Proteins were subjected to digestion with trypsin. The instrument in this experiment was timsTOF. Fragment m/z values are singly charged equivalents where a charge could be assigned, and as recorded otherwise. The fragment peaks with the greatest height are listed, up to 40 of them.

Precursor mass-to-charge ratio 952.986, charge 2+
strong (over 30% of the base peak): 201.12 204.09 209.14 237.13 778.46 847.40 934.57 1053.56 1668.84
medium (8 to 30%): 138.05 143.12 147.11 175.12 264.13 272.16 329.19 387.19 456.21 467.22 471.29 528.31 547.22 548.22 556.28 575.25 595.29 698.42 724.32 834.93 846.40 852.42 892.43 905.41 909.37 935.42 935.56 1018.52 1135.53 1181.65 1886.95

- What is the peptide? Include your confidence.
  {"HVTEQEKPEEGLGPNIK": "firm, 99%"}

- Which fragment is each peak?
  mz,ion
147.11,y1
209.14,a2
237.13,b2
467.22,b4
471.29,y4
528.31,y5
595.29,b5
698.42,y7
724.32,b6
834.93,y15²⁺
852.42,b7
1053.56,y10
1181.65,y11
1668.84,y15

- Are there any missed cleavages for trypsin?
  No.

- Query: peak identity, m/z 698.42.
  Ion y7 is the peak at m/z 698.42: the last 7 residues (GLGPNIK), charge 1+.

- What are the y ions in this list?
  y1, y4, y5, y7, y10, y11 and y15.